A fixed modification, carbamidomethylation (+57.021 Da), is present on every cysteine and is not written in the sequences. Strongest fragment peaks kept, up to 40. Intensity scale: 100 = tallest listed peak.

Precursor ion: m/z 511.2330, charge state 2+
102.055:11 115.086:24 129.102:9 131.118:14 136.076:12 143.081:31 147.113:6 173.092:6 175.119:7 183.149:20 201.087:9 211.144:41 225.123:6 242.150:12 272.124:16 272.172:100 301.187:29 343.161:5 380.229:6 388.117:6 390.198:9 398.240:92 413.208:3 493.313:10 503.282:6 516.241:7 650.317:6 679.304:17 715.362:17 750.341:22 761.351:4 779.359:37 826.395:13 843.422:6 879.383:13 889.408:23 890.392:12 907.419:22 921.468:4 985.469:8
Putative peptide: AAEAYEDPR
Probability correct: 0.99
PTMs: none
Precursor error: +0.2 ppm
Explained intensity: 38%
Backbone bonds with an ion: 6 of 8
Precursor neutral mass: 1020.451 Da
Order not fixed by the main ion series: E6-D7
Explained peaks: y2 (272.17), b2 (143.08), a2 (115.09), y6 (750.34), y5 (679.30), b3 (272.12), y7 (879.38), imm Y (136.08), imm E (102.06), y1 (175.12), y4 (516.24), b4 (343.16)

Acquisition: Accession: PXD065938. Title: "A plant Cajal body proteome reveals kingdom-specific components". In terms of species, the sample is from Nicotiana benthamiana. Sample conditions: material: leaf nuclear fractions and isolated Cajal bodies; extract: fluorescence-activated sorted nuclei and particles, crosslink reversed; method: label-free, Orbitrap Exploris 480, top20 HCD; pooled peak list. Protease: trypsin. Fragments with a clear isotope pattern were recalculated as singly charged ions.